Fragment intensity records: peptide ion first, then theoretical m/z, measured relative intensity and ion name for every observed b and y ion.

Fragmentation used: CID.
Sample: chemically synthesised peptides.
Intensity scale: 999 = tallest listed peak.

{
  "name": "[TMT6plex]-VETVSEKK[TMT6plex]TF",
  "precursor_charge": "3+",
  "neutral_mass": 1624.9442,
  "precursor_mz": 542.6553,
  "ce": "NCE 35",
  "peaks": [[624.392,999,"y3"],[874.472,742,"b6"],[658.397,656,"b4"],[484.784,599,"y6²⁺"],[534.319,599,"y7²⁺"],[559.329,485,"b3"],[376.747,457,"y4²⁺"],[441.268,400,"y5²⁺"],[745.429,371,"b5"],[680.416,342,"b8²⁺"],[458.281,285,"b2"],[752.487,200,"y4"],[501.787,143,"b7²⁺"],[267.134,114,"y2"],[329.239,114,"b1"],[584.842,114,"y8²⁺"],[730.940,86,"b9²⁺"],[968.561,86,"y6"],[166.086,57,"y1"],[649.364,57,"y9²⁺"],[881.529,57,"y5"]]
}

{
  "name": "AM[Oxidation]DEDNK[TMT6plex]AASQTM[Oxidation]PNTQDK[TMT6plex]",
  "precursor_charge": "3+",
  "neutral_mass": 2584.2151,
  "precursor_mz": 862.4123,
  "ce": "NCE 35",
  "peaks": [[931.505,999,"y6"],[827.866,889,"b13²⁺"],[466.256,317,"y6²⁺"],[933.414,244,"b15²⁺"],[376.276,219,"y1"],[697.843,219,"y10²⁺"],[834.452,219,"y5"],[1191.551,219,"b9"],[1078.540,183,"y7"],[720.409,171,"y4"],[754.348,171,"b12²⁺"],[768.880,146,"y12²⁺"],[619.361,122,"y3"],[654.327,122,"y9²⁺"],[1179.588,110,"y8"],[703.825,97,"b11²⁺"],[1105.481,97,"b18²⁺"],[733.361,85,"y11²⁺"],[1120.514,85,"b8"],[491.303,73,"y2"],[590.297,73,"y8²⁺"],[596.279,73,"b9²⁺"],[1004.530,73,"y14²⁺"],[1047.967,73,"b17²⁺"],[1049.477,73,"b7"],[1507.690,61,"b12"],[560.761,49,"b8²⁺"],[578.176,49,"b5"],[876.393,49,"b14²⁺"],[1278.583,49,"b10"],[692.219,37,"b6"],[1406.642,37,"b11"],[1465.715,37,"y11"],[1654.725,37,"b13"],[334.107,24,"b3"],[463.149,24,"b4"],[1126.565,24,"y16²⁺"],[1394.678,24,"y10"],[525.242,12,"b7²⁺"],[639.795,12,"b10²⁺"],[947.509,12,"y13²⁺"],[983.938,12,"b16²⁺"]]
}

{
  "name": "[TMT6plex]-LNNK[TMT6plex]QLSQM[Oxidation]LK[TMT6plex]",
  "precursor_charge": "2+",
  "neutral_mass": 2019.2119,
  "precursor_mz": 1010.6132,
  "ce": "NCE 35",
  "peaks": [[376.276,999,"y1"],[1169.741,823,"b6"],[964.570,764,"y6"],[1256.773,764,"b7"],[1384.831,705,"b8"],[822.979,529,"b10²⁺"],[839.490,529,"y10²⁺"],[1644.951,529,"b10"],[489.360,470,"y2"],[851.486,470,"y5"],[1056.657,470,"b5"],[636.395,353,"y3"],[692.919,353,"b8²⁺"],[764.454,353,"y4"],[782.468,353,"y9²⁺"],[928.598,353,"b4"],[766.437,294,"b9²⁺"],[1092.628,176,"y7"],[1449.886,176,"y8"],[1531.867,176,"b9"],[343.254,118,"b1"],[571.340,118,"b3"],[725.447,118,"y8²⁺"],[1677.972,118,"y10"],[457.297,59,"b2"],[546.818,59,"y7²⁺"],[1563.929,59,"y9"]]
}

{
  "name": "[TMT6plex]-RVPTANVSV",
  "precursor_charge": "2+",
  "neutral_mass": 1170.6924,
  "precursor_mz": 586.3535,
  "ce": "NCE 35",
  "peaks": [[527.814,999,"b8²⁺"],[434.764,779,"b6²⁺"],[484.298,589,"b7²⁺"],[868.520,220,"b6"],[967.589,160,"b7"],[386.271,130,"b1"],[485.340,110,"b2"],[687.367,70,"y7"],[205.118,40,"y2"],[754.477,40,"b5"],[377.742,30,"b5²⁺"],[342.224,20,"b4²⁺"],[683.440,20,"b4"],[786.436,20,"y8"],[1054.621,20,"b8"]]
}

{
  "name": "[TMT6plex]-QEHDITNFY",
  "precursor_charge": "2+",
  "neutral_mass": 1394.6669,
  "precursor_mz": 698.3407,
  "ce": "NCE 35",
  "peaks": [[607.804,999,"b8²⁺"],[534.270,360,"b7²⁺"],[852.441,180,"b5"],[426.724,70,"b5²⁺"],[739.357,70,"b4"],[953.489,70,"b6"],[370.182,50,"b4²⁺"],[329.150,40,"y2"],[477.248,40,"b6²⁺"],[624.330,40,"b3"],[544.240,30,"y4"],[1067.532,30,"b7"],[487.271,10,"b2"],[909.410,10,"y7"]]
}